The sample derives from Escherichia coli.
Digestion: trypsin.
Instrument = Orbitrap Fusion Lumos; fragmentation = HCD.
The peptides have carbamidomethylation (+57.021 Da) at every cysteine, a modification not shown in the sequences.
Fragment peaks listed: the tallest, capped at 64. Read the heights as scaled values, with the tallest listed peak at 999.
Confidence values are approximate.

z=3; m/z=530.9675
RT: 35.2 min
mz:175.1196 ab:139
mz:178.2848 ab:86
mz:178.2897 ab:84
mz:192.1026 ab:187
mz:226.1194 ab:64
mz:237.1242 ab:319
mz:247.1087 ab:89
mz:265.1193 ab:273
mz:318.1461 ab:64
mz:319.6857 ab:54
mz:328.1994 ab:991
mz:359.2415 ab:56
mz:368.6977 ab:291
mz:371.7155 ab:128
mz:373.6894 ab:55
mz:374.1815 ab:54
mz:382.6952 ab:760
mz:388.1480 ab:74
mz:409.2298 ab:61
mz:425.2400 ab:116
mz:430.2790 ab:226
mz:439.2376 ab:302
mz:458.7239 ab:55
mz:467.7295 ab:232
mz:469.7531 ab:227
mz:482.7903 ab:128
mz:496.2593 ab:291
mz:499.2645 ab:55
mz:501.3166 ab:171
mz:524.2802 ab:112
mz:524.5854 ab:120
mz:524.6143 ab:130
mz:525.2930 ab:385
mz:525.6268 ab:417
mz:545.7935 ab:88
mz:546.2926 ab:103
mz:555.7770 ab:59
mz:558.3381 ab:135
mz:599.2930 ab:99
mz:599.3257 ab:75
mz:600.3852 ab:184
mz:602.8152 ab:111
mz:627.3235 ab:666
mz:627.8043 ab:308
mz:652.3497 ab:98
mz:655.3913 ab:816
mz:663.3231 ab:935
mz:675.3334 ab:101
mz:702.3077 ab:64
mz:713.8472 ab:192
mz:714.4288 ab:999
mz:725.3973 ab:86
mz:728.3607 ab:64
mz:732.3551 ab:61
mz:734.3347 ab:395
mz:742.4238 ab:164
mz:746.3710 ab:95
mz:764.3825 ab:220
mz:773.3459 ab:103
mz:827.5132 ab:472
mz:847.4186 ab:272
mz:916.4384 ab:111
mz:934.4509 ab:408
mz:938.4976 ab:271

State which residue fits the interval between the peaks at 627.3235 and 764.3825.
A gap of 137.0590 fits histidine (H), residue mass 137.0589.

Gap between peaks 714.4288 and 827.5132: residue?
The spacing of 113.0844 matches leucine or isoleucine (L/I), whose residue mass is 113.0841.

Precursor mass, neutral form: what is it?
Computed: 1589.881 Da. Method: (m/z − 1.00728) × 3.

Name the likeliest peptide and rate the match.
1. RVEGGQHLNVNVLR, 99%

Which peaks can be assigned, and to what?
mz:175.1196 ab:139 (y1)
mz:178.2848 ab:86 (n/a)
mz:178.2897 ab:84 (n/a)
mz:192.1026 ab:187 (n/a)
mz:226.1194 ab:64 (n/a)
mz:237.1242 ab:319 (n/a)
mz:247.1087 ab:89 (n/a)
mz:265.1193 ab:273 (n/a)
mz:318.1461 ab:64 (n/a)
mz:319.6857 ab:54 (n/a)
mz:328.1994 ab:991 (n/a)
mz:359.2415 ab:56 (n/a)
mz:368.6977 ab:291 (n/a)
mz:371.7155 ab:128 (n/a)
mz:373.6894 ab:55 (b7-H2O^2)
mz:374.1815 ab:54 (b7-NH3^2)
mz:382.6952 ab:760 (b7^2)
mz:388.1480 ab:74 (n/a)
mz:409.2298 ab:61 (n/a)
mz:425.2400 ab:116 (n/a)
mz:430.2790 ab:226 (n/a)
mz:439.2376 ab:302 (b8^2)
mz:458.7239 ab:55 (n/a)
mz:467.7295 ab:232 (n/a)
mz:469.7531 ab:227 (n/a)
mz:482.7903 ab:128 (y8^2)
mz:496.2593 ab:291 (b9^2)
mz:499.2645 ab:55 (b5)
mz:501.3166 ab:171 (y4)
mz:524.2802 ab:112 (n/a)
mz:524.5854 ab:120 (n/a)
mz:524.6143 ab:130 (n/a)
mz:525.2930 ab:385 (p-NH3^3)
mz:525.6268 ab:417 (p-NH3^3 M+1)
mz:545.7935 ab:88 (b10^2)
mz:546.2926 ab:103 (b10^2 M+1)
mz:555.7770 ab:59 (n/a)
mz:558.3381 ab:135 (n/a)
mz:599.2930 ab:99 (n/a)
mz:599.3257 ab:75 (a6)
mz:600.3852 ab:184 (y5)
mz:602.8152 ab:111 (b11^2)
mz:627.3235 ab:666 (b6)
mz:627.8043 ab:308 (n/a)
mz:652.3497 ab:98 (b12^2)
mz:655.3913 ab:816 (n/a)
mz:663.3231 ab:935 (n/a)
mz:675.3334 ab:101 (n/a)
mz:702.3077 ab:64 (n/a)
mz:713.8472 ab:192 (n/a)
mz:714.4288 ab:999 (y6)
mz:725.3973 ab:86 (n/a)
mz:728.3607 ab:64 (n/a)
mz:732.3551 ab:61 (n/a)
mz:734.3347 ab:395 (n/a)
mz:742.4238 ab:164 (n/a)
mz:746.3710 ab:95 (b7-H2O)
mz:764.3825 ab:220 (b7)
mz:773.3459 ab:103 (n/a)
mz:827.5132 ab:472 (y7)
mz:847.4186 ab:272 (n/a)
mz:916.4384 ab:111 (n/a)
mz:934.4509 ab:408 (n/a)
mz:938.4976 ab:271 (n/a)

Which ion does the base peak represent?
m/z 714.4288 is assigned as y6, that is, the last 6 residues (NVNVLR), charge 1+.

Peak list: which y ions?
y1, y4, y5, y6, y7 and y8.

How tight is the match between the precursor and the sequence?
Against the calculated m/z of 530.9656, the error is +3.5 ppm.

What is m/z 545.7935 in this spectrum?
Peak at m/z 545.7935, assigned b10^2: the first 10 residues (RVEGGQHLNV), charge 2+.